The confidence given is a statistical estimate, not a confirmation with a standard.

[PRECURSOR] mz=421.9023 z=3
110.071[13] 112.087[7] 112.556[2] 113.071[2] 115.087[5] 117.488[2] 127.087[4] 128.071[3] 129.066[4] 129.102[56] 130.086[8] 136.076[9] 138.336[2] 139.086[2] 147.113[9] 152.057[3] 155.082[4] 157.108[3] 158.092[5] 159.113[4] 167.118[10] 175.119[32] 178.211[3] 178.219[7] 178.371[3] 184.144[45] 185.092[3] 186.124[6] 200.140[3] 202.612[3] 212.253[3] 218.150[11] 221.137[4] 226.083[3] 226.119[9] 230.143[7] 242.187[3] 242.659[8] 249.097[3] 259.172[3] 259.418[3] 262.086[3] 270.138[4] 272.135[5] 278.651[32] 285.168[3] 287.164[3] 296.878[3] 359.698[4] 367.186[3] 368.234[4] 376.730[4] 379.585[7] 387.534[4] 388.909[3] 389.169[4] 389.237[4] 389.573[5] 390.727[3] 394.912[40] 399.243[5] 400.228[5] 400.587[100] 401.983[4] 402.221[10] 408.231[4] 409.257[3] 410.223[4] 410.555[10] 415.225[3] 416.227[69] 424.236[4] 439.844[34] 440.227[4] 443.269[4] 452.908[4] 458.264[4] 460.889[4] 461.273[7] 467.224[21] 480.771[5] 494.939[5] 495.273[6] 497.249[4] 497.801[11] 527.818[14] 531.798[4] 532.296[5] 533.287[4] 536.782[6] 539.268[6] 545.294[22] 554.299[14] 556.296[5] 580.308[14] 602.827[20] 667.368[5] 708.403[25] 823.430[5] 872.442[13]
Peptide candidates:
- RQRDKLYER - 0.99
Formula: C53H90N20O16 | Theoretical neutral mass: 1262.6844 Da | Error: +0.6 ppm | Intensity explained: 33% | Bonds covered: 8 of 8 | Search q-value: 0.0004 | Protein match: Transcriptional regulator protein Pur-beta (PURB, Q96QR8) | Location: 285-293 | Organism: Homo sapiens
Ion assignments: imm R-NH3 = 112.09, imm Y = 136.08, y1-H2O = 157.11, y1-NH3 = 158.09, y1 = 175.12, b3^2+ = 221.14, b4-NH3^2+ = 270.14, b4^2+ = 278.65, b2 = 285.17, b6-NH3^2+ = 390.73, b6^2+ = 399.24, int RDK = 400.23, prec-NH3^3+ = 416.23, b3-NH3 = 424.24, y3 = 467.22, b7^2+ = 480.77, b8-NH3^2+ = 536.78, b4-NH3 = 539.27, b8^2+ = 545.29, y8^2+ = 554.30, b4 = 556.30, y4 = 580.31, b5-NH3 = 667.37, y5 = 708.40, y6 = 823.43

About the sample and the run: The biological source of the sample is Homo sapiens. Experimental condition: extract: HLA-I bound peptides (immunoprecipitation). There was no protease digestion in this experiment. The peptide ions were fragmented by HCD; the mass spectrometer was Orbitrap Fusion Lumos.